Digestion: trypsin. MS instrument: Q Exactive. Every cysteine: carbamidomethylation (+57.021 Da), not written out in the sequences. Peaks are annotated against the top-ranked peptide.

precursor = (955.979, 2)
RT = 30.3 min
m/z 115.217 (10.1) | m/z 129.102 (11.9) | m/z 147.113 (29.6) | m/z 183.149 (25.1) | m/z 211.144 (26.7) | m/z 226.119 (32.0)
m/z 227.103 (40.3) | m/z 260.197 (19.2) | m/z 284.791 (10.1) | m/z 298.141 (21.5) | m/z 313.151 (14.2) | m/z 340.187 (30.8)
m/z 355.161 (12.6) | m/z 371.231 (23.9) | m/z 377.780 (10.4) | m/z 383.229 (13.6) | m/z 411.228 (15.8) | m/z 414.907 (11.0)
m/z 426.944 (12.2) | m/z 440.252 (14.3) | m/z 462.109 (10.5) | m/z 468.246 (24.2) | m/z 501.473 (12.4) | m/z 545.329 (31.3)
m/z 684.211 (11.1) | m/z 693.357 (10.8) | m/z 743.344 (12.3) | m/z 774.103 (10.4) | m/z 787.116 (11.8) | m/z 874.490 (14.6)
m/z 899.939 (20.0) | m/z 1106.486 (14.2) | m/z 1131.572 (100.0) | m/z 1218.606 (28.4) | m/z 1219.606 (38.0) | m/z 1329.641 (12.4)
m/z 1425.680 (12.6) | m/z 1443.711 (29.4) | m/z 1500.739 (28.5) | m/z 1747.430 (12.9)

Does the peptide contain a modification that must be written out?
No, there is none to report.

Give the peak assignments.
mz,ion
147.113,y1 +K
260.197,y2 +I
545.329,y5 +GVE
874.490,y8 +SLE
1131.572,y10 +PC
1218.606,y11 +S
1443.711,y13 +PQ
1500.739,y14 +G
211.144,b2 +LP
340.187,b3 +E
411.228,b4 +A
468.246,b5 +G
693.357,b7 +PQ
129.102,y1-H2O
371.231,y3-H2O
1329.641,y12-NH3
1106.486,b11-H2O
183.149,a2
383.229,a4
440.252,a5
226.119,internal PQ
227.103,internal PE
298.141,internal PEA
313.151,internal PQS
355.161,internal PEAG
1219.606,y11 isotope

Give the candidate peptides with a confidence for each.
1. LPEAGPQSPCSLEGVEIK (firm)

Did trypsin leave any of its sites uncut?
No missed sites.